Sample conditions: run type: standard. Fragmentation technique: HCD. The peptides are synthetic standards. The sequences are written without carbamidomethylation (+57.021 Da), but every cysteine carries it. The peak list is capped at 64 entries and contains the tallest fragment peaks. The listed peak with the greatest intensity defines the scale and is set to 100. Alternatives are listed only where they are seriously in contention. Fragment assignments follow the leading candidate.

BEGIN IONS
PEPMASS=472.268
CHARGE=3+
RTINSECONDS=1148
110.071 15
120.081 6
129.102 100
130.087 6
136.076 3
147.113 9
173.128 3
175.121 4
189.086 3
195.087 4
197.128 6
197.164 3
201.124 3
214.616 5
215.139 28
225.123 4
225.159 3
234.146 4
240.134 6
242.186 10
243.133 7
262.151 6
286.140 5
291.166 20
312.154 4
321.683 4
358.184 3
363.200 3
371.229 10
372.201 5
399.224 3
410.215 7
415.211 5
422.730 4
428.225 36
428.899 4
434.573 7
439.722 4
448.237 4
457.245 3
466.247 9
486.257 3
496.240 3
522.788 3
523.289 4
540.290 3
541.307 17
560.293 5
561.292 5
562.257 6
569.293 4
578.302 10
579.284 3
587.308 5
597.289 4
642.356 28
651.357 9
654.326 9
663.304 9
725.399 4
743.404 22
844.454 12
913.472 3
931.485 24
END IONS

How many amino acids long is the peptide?
The peptide has 13 residues.

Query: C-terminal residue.
That is lysine (K).

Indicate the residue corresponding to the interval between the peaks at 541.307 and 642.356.
Delta = 101.049; match: threonine (T) (residue mass 101.048).

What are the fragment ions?
129.102 = y1-H2O+, 428.225 = y4+, 215.139 = int. TI, 642.356 = y6+, 931.485 = y9+, 743.404 = y7+, 291.166 = y3+, 541.307 = y5+, 110.071 = Imm-H, 844.454 = y8+, 578.302 = y11-H2O++, 242.186 = b2+, 371.229 = b3+, 466.247 = y9++, 147.113 = y1+, 651.357 = y12++, 434.573 = y12+++, 243.133 = int. EL, 410.215 = y4-H2O+, 197.128 = int. TI-H2O, 262.151 = y5-H2O++, 130.087 = y1-NH3+, 214.616 = y4++, 372.201 = y7++, 587.308 = y11++, 195.087 = int. HG, 234.146 = y2+, 725.399 = y7-H2O+, 321.683 = y6++, 422.730 = y8++, 225.123 = int. EL-H2O, 523.289 = y10++ isotope, 522.788 = y10++, 173.128 = int. LS-CO, 201.124 = int. LS, 363.200 = y7-H2O++, 225.159 = b2-NH3+, 913.472 = y9-H2O+, 189.086 = int. ST, 457.245 = y9-H2O++

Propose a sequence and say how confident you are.
LKELSTTTIHGSK - high, 99%